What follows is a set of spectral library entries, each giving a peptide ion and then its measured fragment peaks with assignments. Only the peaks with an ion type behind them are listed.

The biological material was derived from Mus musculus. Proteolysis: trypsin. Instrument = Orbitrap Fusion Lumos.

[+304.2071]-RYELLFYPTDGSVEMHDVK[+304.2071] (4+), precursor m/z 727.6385
```
102.056 (176) = imm. E
104.054 (159) = imm. M
110.072 (1000) = imm. H
120.081 (578) = imm. F
136.076 (434) = imm. Y
171.114 (79) = int PT-CO
199.110 (52) = int PT
229.120 (57) = int VE
253.093 (235) = int HD
269.109 (71) = int MH
305.215 (92) = tag ion
314.135 (90) = int PTD
377.214 (130) = b3++
401.744 (186) = y4++
433.761 (155) = b4++
451.321 (501) = y1
490.303 (285) = b5++
513.177 (66) = int EMHD
550.396 (459) = y2
563.834 (630) = b6++
645.367 (461) = b7++
665.417 (513) = y3
735.407 (161) = b3-H2O
736.408 (179) = b3-NH3
744.426 (96) = b9++
801.933 (207) = b10++
802.463 (362) = y4
830.439 (140) = b11++
849.488 (138) = b4-NH3
866.495 (123) = b4
873.951 (234) = b12++
933.517 (88) = y5
961.573 (76) = b5-H2O
962.575 (102) = b5-NH3
979.586 (145) = b5
988.020 (69) = b14++
1098.667 (158) = a6
1109.638 (64) = b6-NH3
1126.661 (216) = b6
1289.735 (213) = b7
```
Chance of being right: 99%

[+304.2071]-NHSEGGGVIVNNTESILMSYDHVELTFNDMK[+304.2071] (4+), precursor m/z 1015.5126
```
110.072 (122) = imm. H
313.176 (68) = b3-H2O++
322.178 (111) = b3++
386.703 (121) = b4++
415.212 (56) = b5++
419.259 (57) = b1
443.724 (185) = b6++
451.325 (204) = y1
463.228 (98) = b7-H2O++
472.233 (1000) = b7++
512.762 (64) = b8-H2O++
521.767 (597) = b8++
556.320 (94) = b2
578.315 (125) = b9++
582.363 (133) = y2
643.354 (60) = b3
697.387 (65) = y3
811.431 (65) = y4
943.461 (107) = b7
958.500 (75) = y5
1042.526 (97) = b8
1059.555 (81) = y6
1155.608 (92) = b9
1172.618 (50) = y7
1173.621 (55) = y7 M+1
1301.694 (73) = y8
```
Chance of being right: 99%

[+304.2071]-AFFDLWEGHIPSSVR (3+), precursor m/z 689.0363
```
110.072 (835) = imm. H
120.082 (244) = imm. F
158.093 (84) = y1-NH3
159.093 (686) = imm. W
167.093 (115) = int GH-CO
175.120 (309) = y1
195.089 (185) = int GH
305.216 (102) = tag ion
324.131 (87) = int EGH
376.253 (203) = b1
523.325 (250) = b2
527.299 (80) = y5-H2O
528.284 (121) = y5-NH3
545.307 (977) = y5
658.388 (252) = y6
670.391 (161) = b3
785.416 (1000) = b4
795.458 (100) = y7
852.468 (407) = y8
898.499 (438) = b5
981.513 (226) = y9
1167.593 (174) = y10
1270.646 (104) = b8
```
Chance of being right: 99%

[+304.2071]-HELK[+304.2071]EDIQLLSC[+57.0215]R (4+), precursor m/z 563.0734
```
102.055 (554) = imm. E
110.072 (852) = imm. H
175.120 (343) = y1
221.643 (540) = b1++
286.163 (1000) = b2++
305.216 (709) = tag ion
342.709 (182) = b3++
372.907 (491) = b4+++
422.185 (376) = y3
442.277 (605) = b1
454.261 (817) = b6+++
535.267 (457) = y4
571.320 (442) = b2
648.355 (644) = y5
680.895 (364) = b6++
776.416 (260) = y6
```
Chance of being right: 99%

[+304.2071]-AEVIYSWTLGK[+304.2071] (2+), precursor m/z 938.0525
```
136.076 (335) = imm. Y
159.093 (259) = imm. W
305.216 (818) = tag ion
348.261 (234) = a1
376.254 (493) = b1
451.324 (661) = y1
477.302 (193) = a2
505.299 (850) = b2
508.347 (378) = y2
604.365 (1000) = b3
621.430 (345) = y3
717.451 (695) = b4
722.479 (308) = y4
880.512 (294) = b5
949.545 (184) = b6-H2O
967.552 (240) = b6
1158.634 (232) = y7
```
Chance of being right: 99%

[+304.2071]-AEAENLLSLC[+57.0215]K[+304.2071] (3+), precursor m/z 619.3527
```
102.055 (290) = imm. E
305.216 (319) = tag ion
306.182 (74) = y2++
376.254 (268) = b1
451.322 (980) = y1
505.291 (312) = b2
576.335 (434) = b3
611.350 (450) = y2
687.357 (114) = b4-H2O
705.379 (535) = b4
724.442 (94) = y3
811.472 (173) = y4
819.419 (1000) = b5
932.499 (172) = b6
1114.607 (125) = b8-H2O
```
Chance of being right: 99%